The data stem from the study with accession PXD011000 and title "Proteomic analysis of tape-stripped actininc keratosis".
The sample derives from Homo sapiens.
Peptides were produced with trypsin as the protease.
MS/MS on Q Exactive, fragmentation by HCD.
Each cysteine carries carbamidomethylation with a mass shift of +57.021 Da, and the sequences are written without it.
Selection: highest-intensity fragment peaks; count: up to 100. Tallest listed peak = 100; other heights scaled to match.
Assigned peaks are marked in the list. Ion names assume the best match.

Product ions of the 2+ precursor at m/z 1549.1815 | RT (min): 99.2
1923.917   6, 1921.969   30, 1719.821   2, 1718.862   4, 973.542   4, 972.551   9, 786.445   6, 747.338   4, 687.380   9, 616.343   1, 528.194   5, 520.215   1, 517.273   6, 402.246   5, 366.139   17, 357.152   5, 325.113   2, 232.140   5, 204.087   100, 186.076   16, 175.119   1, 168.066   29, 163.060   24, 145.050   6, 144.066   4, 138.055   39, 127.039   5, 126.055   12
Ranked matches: unidentified
Precursor neutral mass: 3096.348 Da